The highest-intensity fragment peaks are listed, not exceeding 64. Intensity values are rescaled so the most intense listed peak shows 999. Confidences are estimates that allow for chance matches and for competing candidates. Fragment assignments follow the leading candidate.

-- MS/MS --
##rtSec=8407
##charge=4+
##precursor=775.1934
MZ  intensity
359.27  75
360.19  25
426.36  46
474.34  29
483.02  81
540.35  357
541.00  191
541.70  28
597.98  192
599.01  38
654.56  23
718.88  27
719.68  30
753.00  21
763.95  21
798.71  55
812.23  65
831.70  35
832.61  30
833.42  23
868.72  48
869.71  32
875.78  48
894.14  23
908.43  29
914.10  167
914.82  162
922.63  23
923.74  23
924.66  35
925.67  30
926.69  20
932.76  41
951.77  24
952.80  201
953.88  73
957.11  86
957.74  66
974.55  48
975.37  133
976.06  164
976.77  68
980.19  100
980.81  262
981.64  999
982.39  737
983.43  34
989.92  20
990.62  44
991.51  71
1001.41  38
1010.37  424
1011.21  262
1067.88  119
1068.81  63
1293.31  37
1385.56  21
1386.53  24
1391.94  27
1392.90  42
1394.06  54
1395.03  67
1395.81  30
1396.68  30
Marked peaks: 359.27: y3 | 360.19: y3+i | 426.36: b2^2 | 474.34: y4 | 483.02: b3^2 | 540.35: b4^2 | 597.98: b5^2 or y13^3 | 812.23: b9^2 | 831.70: y12^2 | 868.72: b10^2 | 914.10: b16^3 | 932.76: b11^2 | 952.80: y14^2 | 975.37: b18^3 | 1010.37: y15^2 | 1067.88: y16^2
First choice: [+304.2071]-NK[+304.2071]LN[+0.9840]DLEDALQQAK[+304.2071]EDLAR
ID confidence: 85%
Close rivals: [+304.2071]-N[+0.9840]K[+304.2071]LNDLEDALQQAK[+304.2071]EDLAR - 10%
The fragments leave the site open.
Precursor mass error: +6.7 ppm
Explained intensity: 32%
Cleavages seen: 11 of 18
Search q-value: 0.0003
Protein: Keratin, type II cytoskeletal 1 (KRT1, P04264)
Residues: 442-460
Protein's organism: Homo sapiens
Order taken from the database: N1-K2, L6-E7, D8-A9, Q12-E15, L17-A18

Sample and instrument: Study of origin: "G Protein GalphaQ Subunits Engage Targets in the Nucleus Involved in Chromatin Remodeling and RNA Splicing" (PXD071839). Organism(s): Homo sapiens. Sample conditions: strain: HEK293A; material: cells; extract: streptavidin pulldown of biotinylated proteins; multiplexed conditions: Galphaq(Q209L)-TurboID, Galphaq(wild type)-TurboID, TurboID-CaaX control. The protein sample was treated with trypsin for digestion. The mass spectrometer used was Orbitrap Fusion, with CID as the fragmentation method. Fragments were measured at unit resolution, so match them within 0.5 m/z.